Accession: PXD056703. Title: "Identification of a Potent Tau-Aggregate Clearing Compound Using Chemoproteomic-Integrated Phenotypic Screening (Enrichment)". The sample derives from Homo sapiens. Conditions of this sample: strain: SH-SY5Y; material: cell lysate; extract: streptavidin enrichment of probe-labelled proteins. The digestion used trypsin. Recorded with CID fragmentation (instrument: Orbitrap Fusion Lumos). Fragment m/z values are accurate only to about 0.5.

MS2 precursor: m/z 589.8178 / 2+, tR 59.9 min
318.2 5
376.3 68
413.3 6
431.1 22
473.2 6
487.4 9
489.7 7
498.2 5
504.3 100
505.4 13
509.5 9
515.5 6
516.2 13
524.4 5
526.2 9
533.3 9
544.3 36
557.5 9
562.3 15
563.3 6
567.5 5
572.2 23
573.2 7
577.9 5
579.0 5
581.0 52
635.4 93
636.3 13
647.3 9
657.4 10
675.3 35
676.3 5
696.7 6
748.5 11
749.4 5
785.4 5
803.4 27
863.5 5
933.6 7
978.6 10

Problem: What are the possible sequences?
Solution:
- ISDDLMQK[+229.1629] | near certain, 99%

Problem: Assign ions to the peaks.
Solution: y1 376.3; y2 504.3; y3 635.4; y4 748.5; y5 863.5; y6 978.6; y6^2+ 489.7; y7^2+ 533.3; b4 431.1; b5 544.3; b6 675.3; b7 803.4; y2-17 487.4; y7-18^2+ 524.4; b4-18 413.3; b5-18 526.2; b6-18 657.4; b7-18 785.4; a6 647.3; parent-18^2+ 581.0; y2 isotope 505.4; y3 isotope 636.3; b6 isotope 676.3; y4 isotope 749.4

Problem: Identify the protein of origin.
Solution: 26S proteasome non-ATPase regulatory subunit 3 (PSMD3, O43242), residues 187 to 194.

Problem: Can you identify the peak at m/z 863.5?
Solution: The ion at m/z 863.5 is y5, corresponding to the last 5 residues (DLMQK), charge 1+.

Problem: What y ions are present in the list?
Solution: y1, y2, y3, y4, y5, y6 and y7.

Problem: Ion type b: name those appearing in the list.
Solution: b4, b5, b6 and b7.